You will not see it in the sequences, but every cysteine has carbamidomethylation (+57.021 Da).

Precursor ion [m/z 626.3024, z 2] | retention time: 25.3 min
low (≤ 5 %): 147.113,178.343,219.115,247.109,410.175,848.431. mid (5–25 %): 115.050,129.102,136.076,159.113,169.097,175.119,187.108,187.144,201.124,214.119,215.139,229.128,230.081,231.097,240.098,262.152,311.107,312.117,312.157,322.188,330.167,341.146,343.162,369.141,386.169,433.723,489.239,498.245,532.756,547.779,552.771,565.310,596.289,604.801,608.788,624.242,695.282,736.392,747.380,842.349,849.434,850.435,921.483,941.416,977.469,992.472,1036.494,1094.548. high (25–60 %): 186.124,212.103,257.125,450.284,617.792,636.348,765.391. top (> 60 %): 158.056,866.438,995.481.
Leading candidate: [Carbamyl]-NVETEADKFR (prob. 85%); other (prob. 15%)
Modified residues: carbamylation on the N-terminus
Mass error: +0.9 ppm
Matched intensity: 62%
Bonds covered: 9 of 9
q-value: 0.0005
From protein: ATP synthase subunit b, chloroplastic (atpF, P56759)
Species: Arabidopsis thaliana
Neutral mass: 1250.590 Da
Order not shown by the fragments: none
Identified fragments: b1 at 158.06, y1 at 175.12, a2 at 229.13, internal ET at 231.10, b2-NH3 at 240.10, b2 at 257.13, internal VET-H2O at 312.16, y2 at 322.19, internal VET at 330.17, b3-NH3 at 369.14, b3 at 386.17, y7++ at 433.72, y3 at 450.28, y8-H2O++ at 489.24, y8++ at 498.25, y9++ at 547.78, y4 at 565.31, precursor-NH3++ at 617.79, y5 at 636.35, y6-H2O at 747.38, y6 at 765.39, y7-H2O at 848.43, y7 at 866.44, y8-H2O at 977.47, y8 at 995.48, y9 at 1094.55

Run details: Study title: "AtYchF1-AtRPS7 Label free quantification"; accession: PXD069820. The sample under study is from Arabidopsis thaliana. Label-free proteomics of Arabidopsis seedlings overexpressing AtYchF1 or AtRPS7 in their respective knockdown mutant backgrounds. Lines expressing interaction-deficient mutant forms are included to assess the functional significance of the YchF1–RPS7 interaction, with Columbia wild type as a control. Recorded for this sample: material: whole seedlings; time: 11 days old. Proteolytic enzyme: trypsin. How were the spectra acquired? On Orbitrap Fusion Lumos, using HCD.